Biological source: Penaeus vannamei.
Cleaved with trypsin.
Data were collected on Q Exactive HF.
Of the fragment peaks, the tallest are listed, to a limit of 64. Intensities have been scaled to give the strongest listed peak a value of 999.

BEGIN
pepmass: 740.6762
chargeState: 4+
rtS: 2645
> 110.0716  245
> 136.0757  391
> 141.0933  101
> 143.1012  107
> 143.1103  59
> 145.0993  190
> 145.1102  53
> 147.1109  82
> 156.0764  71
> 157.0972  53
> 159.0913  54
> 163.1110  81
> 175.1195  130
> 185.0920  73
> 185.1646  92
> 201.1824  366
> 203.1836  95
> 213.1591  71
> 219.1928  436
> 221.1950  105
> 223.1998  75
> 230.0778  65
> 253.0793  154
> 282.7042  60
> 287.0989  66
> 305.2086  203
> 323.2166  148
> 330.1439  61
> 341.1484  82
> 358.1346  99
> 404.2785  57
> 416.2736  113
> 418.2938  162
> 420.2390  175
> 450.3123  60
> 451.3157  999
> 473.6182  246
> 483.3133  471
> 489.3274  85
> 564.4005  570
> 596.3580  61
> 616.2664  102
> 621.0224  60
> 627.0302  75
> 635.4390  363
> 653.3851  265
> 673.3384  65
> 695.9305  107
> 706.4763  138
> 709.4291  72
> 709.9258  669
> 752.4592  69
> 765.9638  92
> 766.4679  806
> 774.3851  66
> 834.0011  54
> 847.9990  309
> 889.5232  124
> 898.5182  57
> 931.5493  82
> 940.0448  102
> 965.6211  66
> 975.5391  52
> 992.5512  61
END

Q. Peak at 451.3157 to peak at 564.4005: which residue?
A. Measured gap 113.0848 versus residue mass 113.0841: a match to leucine or isoleucine (L/I).

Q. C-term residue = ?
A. K (lysine).

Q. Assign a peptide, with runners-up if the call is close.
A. [+304.2054]-DLK[+304.2054]PENLLYTTAGNDAALK[+304.2054]
Assignment confidence: firm

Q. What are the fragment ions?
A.
imm(Y)	136.0757
internal ND	230.0778
y2²⁺	282.7042
internal GND	287.0989
internal AGND	358.1346
b1	420.2390
y1	451.3157
b3²⁺	483.3133
y2	564.4005
b5²⁺	596.3580
y3	635.4390
b6²⁺	653.3851
y4	706.4763
b7²⁺	709.9258
b8²⁺	766.4679
b9²⁺	847.9990
b10-H2O²⁺	889.5232
b10²⁺	898.5182
b11-H2O²⁺	940.0448
b3	965.6211
y7-NH3	975.5391